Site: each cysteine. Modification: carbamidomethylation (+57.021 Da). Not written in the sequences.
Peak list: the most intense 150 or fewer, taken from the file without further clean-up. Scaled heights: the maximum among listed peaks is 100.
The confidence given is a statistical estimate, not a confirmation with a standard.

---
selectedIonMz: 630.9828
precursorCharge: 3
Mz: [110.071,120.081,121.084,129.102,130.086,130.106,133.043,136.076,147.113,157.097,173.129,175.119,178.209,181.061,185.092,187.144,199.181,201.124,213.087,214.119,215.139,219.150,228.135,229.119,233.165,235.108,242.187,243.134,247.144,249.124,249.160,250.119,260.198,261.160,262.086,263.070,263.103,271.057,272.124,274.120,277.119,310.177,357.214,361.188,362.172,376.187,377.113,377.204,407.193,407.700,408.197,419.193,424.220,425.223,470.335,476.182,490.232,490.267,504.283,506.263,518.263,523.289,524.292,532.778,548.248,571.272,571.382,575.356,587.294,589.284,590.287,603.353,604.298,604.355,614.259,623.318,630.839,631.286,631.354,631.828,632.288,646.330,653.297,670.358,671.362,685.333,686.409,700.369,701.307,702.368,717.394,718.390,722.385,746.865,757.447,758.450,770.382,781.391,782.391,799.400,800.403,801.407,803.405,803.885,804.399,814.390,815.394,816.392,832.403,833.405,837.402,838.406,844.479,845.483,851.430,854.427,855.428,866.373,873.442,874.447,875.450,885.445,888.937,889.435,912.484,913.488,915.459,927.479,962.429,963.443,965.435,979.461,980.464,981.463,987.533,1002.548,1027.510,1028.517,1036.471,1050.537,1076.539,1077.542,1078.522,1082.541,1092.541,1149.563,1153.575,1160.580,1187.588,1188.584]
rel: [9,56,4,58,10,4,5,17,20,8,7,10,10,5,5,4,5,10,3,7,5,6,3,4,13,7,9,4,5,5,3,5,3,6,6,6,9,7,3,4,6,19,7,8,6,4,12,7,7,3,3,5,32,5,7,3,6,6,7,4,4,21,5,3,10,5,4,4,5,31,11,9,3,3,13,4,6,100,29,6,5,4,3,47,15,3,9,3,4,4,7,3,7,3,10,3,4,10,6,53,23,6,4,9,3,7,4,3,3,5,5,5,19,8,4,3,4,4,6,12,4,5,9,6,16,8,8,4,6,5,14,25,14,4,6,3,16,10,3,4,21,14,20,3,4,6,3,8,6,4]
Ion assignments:
ion	m/z
y1 +K	147.113
y2 +Y	310.177
y3 +N	424.220
y4 +V	523.289
y5 +F	670.358
y6 +E	799.400
y7 +L	912.484
y8 +D	1027.510
b2 +LK	242.187
b3 +D	357.214
b4 +F	504.283
b5 +V	603.353
b6 +N	717.394
b8 +M(ox)D	979.461
b8 2+	490.232
b9 +L	1092.541
y1-H2O	129.102
y1-NH3	130.086
y3-NH3	407.193
y4-NH3	506.263
y6-H2O	781.391
y11-H2O 2+	685.333
b6-NH3	700.369
b8-CH4SO	915.459
b8-NH3	962.429
a5	575.356
DL-CO internal	201.124
VN internal	214.119
LE-CO internal	215.139
FV-CO internal	219.150
DL internal	229.119
DF-CO internal	235.108
LE internal	243.134
FV internal	247.144
EF-CO internal	249.124
NM(ox) internal	262.086
M(ox)D internal	263.070
DF internal	263.103
EF internal	277.119
FVN internal	361.188
DFV internal	362.172
EFV internal	376.187
NM(ox)D internal	377.113
VNM(ox)D internal	476.182
KDFV internal	490.267
imm(F)	120.081
imm(Y)	136.076
imm(F) isotope	121.084
y1-H2O isotope	130.106
y3-NH3 isotope	408.197
y3 isotope	425.223
y4 isotope	524.292
b5 isotope	604.355
y5 isotope	671.362
b6 isotope	718.390
y6-H2O isotope	782.391
y6 isotope	800.403
y6 2nd isotope	801.407
y7 isotope	913.488
b8-NH3 isotope	963.443
b8 isotope	980.464
b8 2nd isotope	981.463
y8 isotope	1028.517
Top hit: LKDFVNM(ox)DLEFVNYK, 99%
Modifications: oxidation on M7
Molecular formula: C87H131N19O26S
Theoretical neutral mass: 1889.9233 Da

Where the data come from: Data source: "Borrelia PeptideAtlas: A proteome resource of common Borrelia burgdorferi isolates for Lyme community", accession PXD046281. The biological material was derived from Borreliella burgdorferi. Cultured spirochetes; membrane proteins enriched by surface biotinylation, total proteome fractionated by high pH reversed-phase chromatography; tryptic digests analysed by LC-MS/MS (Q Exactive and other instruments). Experimental condition: run type: fraction series; strain: B31-5A4; extract: total proteome, high pH reversed-phase fractionation; fraction: fraction 3.